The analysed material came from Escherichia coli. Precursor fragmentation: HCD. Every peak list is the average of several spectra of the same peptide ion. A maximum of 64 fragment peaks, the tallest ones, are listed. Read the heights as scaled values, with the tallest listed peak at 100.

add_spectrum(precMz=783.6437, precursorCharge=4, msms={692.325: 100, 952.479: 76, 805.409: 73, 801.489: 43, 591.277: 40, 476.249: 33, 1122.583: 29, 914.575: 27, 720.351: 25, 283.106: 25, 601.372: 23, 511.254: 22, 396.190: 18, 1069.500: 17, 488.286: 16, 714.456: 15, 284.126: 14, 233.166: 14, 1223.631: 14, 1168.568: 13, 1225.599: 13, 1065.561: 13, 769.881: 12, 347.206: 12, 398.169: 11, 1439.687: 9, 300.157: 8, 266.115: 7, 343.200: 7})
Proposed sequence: DPANLKWDEVGVDVVAEATGLFLTDETAR (confidence 0.99)
Modifications: none | Chemical formula: C138H215N35O48 | Calculated mass: 3130.5459 Da | Share of listed intensity explained: 75% | Backbone bonds with an ion: 17 of 28 | Protein: Glyceraldehyde-3-phosphate dehydrogenase A (gapA, P0A9B2) | Residues: 79-107 | Organism: Escherichia coli | Residues the ladder does not order: D1-A3, K6-E9, V12-D13, V15-A18, T27-R29
Explained peaks:
m/z 347.21: y3
m/z 476.25: y4
m/z 591.28: y5
m/z 692.33: y6
m/z 805.41: y7
m/z 952.48: y8
m/z 1065.56: y9
m/z 1122.58: y10
m/z 1223.63: y11
m/z 284.13: b3
m/z 398.17: b4
m/z 511.25: b5
m/z 1069.50: b9
m/z 1168.57: b10
m/z 1225.60: b11
m/z 1439.69: b13
m/z 720.35: b13^2
m/z 769.88: b14^2
m/z 266.12: b3-H2O
m/z 300.16: internal-VAE
m/z 343.20: internal-ATGL